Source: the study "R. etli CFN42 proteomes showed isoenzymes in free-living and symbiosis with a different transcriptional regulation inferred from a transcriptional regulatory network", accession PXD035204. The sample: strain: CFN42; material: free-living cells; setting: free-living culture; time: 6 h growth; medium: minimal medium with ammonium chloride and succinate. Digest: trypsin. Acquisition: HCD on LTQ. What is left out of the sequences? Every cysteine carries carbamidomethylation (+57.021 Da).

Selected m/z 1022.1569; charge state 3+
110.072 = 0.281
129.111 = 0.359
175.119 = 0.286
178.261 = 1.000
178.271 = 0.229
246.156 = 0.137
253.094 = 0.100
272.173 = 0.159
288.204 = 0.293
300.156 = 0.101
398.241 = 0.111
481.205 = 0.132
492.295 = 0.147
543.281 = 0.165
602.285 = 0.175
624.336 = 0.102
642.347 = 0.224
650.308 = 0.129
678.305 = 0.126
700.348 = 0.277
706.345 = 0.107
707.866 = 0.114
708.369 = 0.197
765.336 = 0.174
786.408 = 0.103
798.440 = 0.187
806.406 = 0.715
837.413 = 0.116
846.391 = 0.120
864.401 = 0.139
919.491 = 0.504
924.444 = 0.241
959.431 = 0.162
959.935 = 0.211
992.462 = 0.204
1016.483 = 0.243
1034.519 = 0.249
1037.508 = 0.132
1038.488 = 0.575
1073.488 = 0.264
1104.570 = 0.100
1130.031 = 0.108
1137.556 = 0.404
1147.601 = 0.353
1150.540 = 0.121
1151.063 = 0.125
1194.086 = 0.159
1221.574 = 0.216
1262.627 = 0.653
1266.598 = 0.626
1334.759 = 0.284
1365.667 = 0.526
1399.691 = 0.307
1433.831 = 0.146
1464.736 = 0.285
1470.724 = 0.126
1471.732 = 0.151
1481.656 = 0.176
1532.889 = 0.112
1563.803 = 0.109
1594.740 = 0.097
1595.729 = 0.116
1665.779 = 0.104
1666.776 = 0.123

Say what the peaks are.
175.119 is y1 +R, 288.204 is y2 +I, 806.406 is y6, 919.491 is y7 +I, 1034.519 is y8 +D, 1147.601 is y9 +L, 1262.627 is y10 +D, 1399.691 is y11 +H, 700.348 is y11++, 1470.724 is y12 +A, 1194.086 is y21++, 678.305 is b6, 765.336 is b7 +S, 864.401 is b8 +V, 992.462 is b9 +Q, 1150.540 is b11 +GT, 1221.574 is b12 +A, 1481.656 is b14 +ME, 1594.740 is b15 +L, 1665.779 is b16 +A, 959.431 is b18++ +HD, 1073.488 is b20++ +LD, 1130.031 is b21++ +I, 846.391 is b8-H2O, 602.285 is b12-H2O++, 650.308 is a6, 1016.483 is p-NH3+++, 253.094 is internal HD, 481.205 is internal HDLD, 110.072 is imm. H, 959.935 is b18++ M+1, 1471.732 is y12 M+1, 1666.776 is b16 M+1

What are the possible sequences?
(-17.03)-QVGLCHSVQGTAMELAHDLDIPYEEIR, 99%

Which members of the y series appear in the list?
y1, y2, y6, y7, y8, y9, y10, y11, y12 and y21.

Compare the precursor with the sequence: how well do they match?
Calc. m/z 1022.1549, error +1.9 ppm.

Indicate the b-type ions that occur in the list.
b6, b7, b8, b9, b11, b12, b14, b15, b16, b18, b20 and b21.